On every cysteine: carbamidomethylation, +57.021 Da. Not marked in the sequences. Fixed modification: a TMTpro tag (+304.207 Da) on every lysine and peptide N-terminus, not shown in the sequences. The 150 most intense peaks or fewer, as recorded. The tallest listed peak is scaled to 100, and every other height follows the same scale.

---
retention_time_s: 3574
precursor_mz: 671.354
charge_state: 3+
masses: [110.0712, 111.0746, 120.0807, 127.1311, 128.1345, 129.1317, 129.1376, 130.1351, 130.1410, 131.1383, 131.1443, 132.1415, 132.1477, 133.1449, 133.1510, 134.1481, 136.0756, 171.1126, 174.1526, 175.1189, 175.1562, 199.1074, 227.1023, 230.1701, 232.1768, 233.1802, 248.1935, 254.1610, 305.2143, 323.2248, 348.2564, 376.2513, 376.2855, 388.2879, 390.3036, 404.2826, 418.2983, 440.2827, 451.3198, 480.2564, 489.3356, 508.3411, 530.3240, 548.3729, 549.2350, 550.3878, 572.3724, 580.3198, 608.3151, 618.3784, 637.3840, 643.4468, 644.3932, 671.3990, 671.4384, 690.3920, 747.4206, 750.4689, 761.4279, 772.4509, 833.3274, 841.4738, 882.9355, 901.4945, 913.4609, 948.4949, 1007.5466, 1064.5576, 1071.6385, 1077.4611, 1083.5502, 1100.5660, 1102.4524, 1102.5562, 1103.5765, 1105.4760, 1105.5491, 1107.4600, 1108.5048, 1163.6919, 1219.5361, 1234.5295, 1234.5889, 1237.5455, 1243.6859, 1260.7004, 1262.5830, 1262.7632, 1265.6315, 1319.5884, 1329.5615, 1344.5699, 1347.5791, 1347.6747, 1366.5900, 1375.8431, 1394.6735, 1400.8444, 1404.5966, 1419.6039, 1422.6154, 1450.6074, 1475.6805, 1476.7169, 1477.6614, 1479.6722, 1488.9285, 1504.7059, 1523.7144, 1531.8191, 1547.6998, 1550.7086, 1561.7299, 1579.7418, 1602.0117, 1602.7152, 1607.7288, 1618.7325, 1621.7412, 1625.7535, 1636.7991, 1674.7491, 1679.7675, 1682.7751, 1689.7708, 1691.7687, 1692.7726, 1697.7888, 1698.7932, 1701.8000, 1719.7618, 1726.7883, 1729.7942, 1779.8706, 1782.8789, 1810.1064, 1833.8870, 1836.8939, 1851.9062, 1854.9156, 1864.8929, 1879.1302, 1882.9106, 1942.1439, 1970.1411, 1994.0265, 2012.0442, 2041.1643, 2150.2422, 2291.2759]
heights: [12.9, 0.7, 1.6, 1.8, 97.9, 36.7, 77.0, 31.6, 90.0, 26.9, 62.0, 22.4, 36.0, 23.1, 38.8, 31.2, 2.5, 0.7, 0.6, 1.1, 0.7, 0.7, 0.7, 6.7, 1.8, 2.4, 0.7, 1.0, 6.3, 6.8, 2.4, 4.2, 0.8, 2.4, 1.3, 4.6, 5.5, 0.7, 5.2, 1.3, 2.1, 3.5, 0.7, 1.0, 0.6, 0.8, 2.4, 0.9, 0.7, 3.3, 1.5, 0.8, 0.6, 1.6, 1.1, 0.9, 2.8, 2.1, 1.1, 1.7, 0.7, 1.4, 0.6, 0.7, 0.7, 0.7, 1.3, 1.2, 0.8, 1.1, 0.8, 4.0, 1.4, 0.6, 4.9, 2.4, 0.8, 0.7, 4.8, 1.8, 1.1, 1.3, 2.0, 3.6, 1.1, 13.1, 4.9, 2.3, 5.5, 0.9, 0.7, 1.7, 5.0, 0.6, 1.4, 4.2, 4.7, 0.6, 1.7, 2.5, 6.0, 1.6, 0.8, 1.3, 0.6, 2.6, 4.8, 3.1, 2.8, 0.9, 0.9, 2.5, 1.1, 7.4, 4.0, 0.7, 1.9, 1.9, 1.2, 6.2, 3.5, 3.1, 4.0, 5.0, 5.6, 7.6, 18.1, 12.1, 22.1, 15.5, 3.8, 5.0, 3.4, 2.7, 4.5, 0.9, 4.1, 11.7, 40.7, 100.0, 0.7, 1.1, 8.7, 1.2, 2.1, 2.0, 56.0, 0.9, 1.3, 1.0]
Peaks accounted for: 451.3198 y1 +K; 508.3411 y2 +G; 637.3840 y3 +E; 750.4689 y4 +L; 901.4945 y5 +E[+21.9819]; 1064.5576 y6 +Y; 1265.6315 y8 +SN; 1394.6735 y9 +E; 1523.7144 y10 +E; 1636.7991 y11 +L; 376.2513 b1 +A; 489.3356 b2 +L; 618.3784 b3 +E; 747.4206 b4 +E; 948.4949 b6 +SN; 1262.5830 b8 +YE[+21.9819]; 1504.7059 b10 +LE; 1561.7299 b11 +G; 348.2564 a1; 1234.5889 a8; 1476.7169 a10; 2012.0442 precursor; 136.0756 imm(Y); 305.2143 tag ion; 127.1311 reporter ion; 128.1345 reporter ion; 129.1317 reporter ion; 129.1376 reporter ion; 130.1351 reporter ion; 130.1410 reporter ion; 131.1383 reporter ion; 131.1443 reporter ion; 132.1415 reporter ion; 132.1477 reporter ion; 133.1449 reporter ion; 133.1510 reporter ion; 134.1481 reporter ion
ID: ALEESNYELEGK with a sodium ion in place of a proton (+21.982 Da) (unlocalised)
Probability: 0.40
Lower-ranked matches: none

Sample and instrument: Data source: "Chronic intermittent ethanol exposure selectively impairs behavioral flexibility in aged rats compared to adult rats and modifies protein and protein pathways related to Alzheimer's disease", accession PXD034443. Sample from Rattus norvegicus. Sample conditions: material: hippocampus; time: aged (70 weeks old at start); tmt mix: ethanol gavage and water gavage rats; fraction: 15. Proteins were proteolysed with trypsin. MS instrument: Q Exactive HF.